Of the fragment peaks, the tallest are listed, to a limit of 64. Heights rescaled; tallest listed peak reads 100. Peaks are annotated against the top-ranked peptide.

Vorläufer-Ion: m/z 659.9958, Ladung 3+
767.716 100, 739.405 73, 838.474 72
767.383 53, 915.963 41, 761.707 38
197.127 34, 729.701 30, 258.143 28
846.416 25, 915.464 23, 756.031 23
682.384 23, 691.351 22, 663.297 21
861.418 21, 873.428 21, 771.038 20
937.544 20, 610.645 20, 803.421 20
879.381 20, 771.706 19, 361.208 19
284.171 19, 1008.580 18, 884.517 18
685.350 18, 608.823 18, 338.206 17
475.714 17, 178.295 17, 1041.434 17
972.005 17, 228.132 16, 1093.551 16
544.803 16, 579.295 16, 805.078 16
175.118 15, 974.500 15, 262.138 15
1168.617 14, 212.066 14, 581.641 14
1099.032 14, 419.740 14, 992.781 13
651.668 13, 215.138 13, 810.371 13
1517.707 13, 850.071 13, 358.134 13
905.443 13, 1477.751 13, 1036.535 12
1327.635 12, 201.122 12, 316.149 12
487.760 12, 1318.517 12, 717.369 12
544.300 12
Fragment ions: y2+ = 284.171, y6+ = 682.384, y7+ = 739.405, y8+ = 838.474, y8++ = 419.740, y9+ = 937.544, y10+ = 1008.580, y11+ = 1168.617, b2+ = 258.143, b5+ = 663.297, b6+ = 810.371, b8+ = 1041.434, y7-H2O++ = 361.208, int GGL = 228.132
Assignment: [+57.0215]-ISFEEFC[+57.0215]AVVGGLDIHK, likely

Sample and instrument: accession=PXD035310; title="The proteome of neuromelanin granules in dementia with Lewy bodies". Organism(s): Homo sapiens. Protein cleavage by trypsin. Instrument: Orbitrap Fusion Lumos; fragmentation: HCD.